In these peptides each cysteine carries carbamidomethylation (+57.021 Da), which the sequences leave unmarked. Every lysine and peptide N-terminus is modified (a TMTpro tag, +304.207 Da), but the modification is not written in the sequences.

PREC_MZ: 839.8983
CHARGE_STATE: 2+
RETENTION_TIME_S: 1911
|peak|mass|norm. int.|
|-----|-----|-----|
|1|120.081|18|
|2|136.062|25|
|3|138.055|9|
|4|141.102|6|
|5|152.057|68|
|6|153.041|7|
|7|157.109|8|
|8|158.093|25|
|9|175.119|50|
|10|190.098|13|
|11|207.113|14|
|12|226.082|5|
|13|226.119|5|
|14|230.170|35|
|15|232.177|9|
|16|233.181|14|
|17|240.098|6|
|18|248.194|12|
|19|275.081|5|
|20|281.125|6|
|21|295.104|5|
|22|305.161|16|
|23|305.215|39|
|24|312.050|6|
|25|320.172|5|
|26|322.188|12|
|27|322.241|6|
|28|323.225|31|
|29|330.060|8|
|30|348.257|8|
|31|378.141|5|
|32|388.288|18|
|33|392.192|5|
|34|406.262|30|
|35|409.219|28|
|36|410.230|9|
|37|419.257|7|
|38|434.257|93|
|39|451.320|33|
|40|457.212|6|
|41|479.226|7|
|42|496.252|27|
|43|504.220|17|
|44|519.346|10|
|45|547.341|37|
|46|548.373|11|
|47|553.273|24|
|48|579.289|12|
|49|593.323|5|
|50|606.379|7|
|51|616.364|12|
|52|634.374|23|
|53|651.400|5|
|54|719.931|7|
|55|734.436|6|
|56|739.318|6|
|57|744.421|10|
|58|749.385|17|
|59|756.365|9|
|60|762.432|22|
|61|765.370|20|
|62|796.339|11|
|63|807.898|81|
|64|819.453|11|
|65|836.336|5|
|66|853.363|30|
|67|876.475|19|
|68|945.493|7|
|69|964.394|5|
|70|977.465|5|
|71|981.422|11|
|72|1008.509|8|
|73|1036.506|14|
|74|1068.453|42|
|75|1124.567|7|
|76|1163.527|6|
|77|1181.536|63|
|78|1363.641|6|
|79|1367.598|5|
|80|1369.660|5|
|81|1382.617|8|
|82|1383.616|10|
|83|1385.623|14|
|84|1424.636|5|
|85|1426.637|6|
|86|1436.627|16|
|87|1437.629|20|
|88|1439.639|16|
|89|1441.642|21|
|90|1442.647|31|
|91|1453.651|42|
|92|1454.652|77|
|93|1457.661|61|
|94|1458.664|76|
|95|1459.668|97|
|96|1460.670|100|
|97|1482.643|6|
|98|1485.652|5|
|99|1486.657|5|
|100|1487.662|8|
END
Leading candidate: ELSQGGCM(ox)SSFR
Match probability: 0.99
Could also be: none close
Formula: C62[13C]7H112N18[15N]2O24S2; Calculated mass: 1677.7775 Da; Error: +2.7 ppm; Share of listed intensity explained: 41%; Backbone bonds with an ion: 11 of 11; Source protein: Transmembrane protein 209 (Tmem209, Q8BRG8); Protein positions: 416-427; Protein's organism: Mus musculus; Stretches of unproven order: none
Explained peaks:
120.081,immonium F
157.109,y(1)-18
158.093,y(1)-17
175.119,y(1)
275.081,internal GGC
305.161,y(2)-17
305.215,cleaved tag
322.188,y(2)
392.192,y(3)-17
406.262,a(1)
409.219,y(3)
434.257,b(1)
479.226,y(4)-17
496.252,y(4)
519.346,a(2)
547.341,b(2)
579.289,y(5)-64
606.379,a(3)
616.364,b(3)-18
634.374,b(3)
734.436,a(4)
739.318,y(6)-64
744.421,b(4)-18
762.432,b(4)
796.339,y(7)-64
807.898,precursor-64^2
819.453,b(5)
853.363,y(8)-64
876.475,b(6)
981.422,y(9)-64
1008.509,a(7)
1036.506,b(7)
1068.453,y(10)-64
1181.536,y(11)-64
1486.657,b(11)-18
1487.662,b(11)-18 13C

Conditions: The sample originates from Mus musculus. Experimental condition: run type: fraction series; material: leukemia cells from xenograft; health: CRLF2-rearranged Ph-like B-cell acute lymphoblastic leukemia; treatment: ruxolitinib in vivo; extract: TiO2 phosphopeptide enrichment; mixed channels: ruxolitinib 0, 3, 7, 28, 56 days in two xenograft models; fraction: 17. Proteolytic enzyme: trypsin. Tandem mass spectra were obtained on Q Exactive HF by means of HCD fragmentation.